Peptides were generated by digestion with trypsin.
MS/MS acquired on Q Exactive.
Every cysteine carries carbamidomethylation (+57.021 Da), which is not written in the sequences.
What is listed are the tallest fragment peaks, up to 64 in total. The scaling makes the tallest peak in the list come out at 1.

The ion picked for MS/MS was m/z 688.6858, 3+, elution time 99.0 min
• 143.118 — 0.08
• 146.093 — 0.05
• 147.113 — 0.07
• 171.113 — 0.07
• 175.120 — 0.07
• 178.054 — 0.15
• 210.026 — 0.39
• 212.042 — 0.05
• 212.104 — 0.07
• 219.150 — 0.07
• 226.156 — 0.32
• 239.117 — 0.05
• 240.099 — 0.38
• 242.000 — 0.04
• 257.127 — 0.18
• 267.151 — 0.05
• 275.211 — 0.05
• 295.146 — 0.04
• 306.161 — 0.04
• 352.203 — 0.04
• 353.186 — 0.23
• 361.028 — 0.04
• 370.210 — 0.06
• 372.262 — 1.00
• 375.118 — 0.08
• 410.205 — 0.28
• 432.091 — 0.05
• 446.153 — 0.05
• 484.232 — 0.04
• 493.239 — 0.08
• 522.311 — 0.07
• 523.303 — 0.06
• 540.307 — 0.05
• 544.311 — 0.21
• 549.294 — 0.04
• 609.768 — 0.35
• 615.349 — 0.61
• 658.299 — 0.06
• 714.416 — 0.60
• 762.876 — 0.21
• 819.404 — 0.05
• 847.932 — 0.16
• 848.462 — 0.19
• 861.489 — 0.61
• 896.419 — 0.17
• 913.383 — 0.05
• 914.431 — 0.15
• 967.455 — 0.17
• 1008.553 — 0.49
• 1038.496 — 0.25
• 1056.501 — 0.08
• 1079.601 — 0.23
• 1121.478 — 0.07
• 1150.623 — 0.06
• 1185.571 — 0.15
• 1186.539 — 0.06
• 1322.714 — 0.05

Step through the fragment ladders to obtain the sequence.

The uncharged mass of the precursor at m/z 688.6858 (3+) is 2063.036 Da.

y series, C-terminal end first, starting from the mass of water plus a proton (19.018):
y1 147.113: +128.095 = K
y2 275.211: +128.098 = K
y3 372.262: +97.051 = P
y5 544.311: +172.049 = a gap, perhaps D + G
y6 615.349: +71.038 = A
y7 714.416: +99.067 = V
y8 861.489: +147.073 = F
y9 1008.553: +147.064 = F
y10 1079.601: +71.048 = A
y11 1150.623: +71.022 = A
The last y ion falls 913.42 short of MH+, which corresponds to a stretch of undetermined residues

b ladder (N-terminus first), start = proton (1.007):
b2 257.127: +256.120 = maybe Q + Q
b3 370.210: +113.083 = L/I
b5 540.307: +170.097 = a gap, perhaps A + V, or G + L/I
b ion 914.431: +374.124 = a stretch of undetermined residues
b ion 1056.501: +142.070 = maybe A + A

Together the steps give [256.120]L[170.097][374.124]AAFFVA[172.049]PKK, with each open stretch written as its mass. Read L as L or I.

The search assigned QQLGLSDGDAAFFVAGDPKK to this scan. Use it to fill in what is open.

256.120 = QQ (calculated 256.117)
170.097 = GL (calculated 170.106)
374.124 = SDGD (calculated 374.107)
172.049 = GD (calculated 172.048)
Whole peptide: calculated 2063.032 Da, measured 2063.036.

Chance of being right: 99%
Fragment annotation: internal LG-CO at 143.118, y1 at 147.113, internal LG at 171.113, internal PK at 226.156, b2-H2O at 239.117, b2-NH3 at 240.099, b2 at 257.127, internal FF-CO at 267.151, y2 at 275.211, internal FF at 295.146, b3-H2O at 352.203, b3-NH3 at 353.186, b3 at 370.210, y3 at 372.262, internal SDGD at 375.118, b4-NH3 at 410.205, b5-H2O at 522.311, b5 at 540.307, y5 at 544.311, y6 at 615.349, y7 at 714.416, y15++ at 762.876, y16++ at 819.404, y17++ at 847.932, y8 at 861.489, b9-H2O at 896.419, b9 at 914.431, b10-H2O at 967.455, y9 at 1008.553, b11-H2O at 1038.496, b11 at 1056.501, y10 at 1079.601, y11 at 1150.623, b12-H2O at 1185.571, b12-NH3 at 1186.539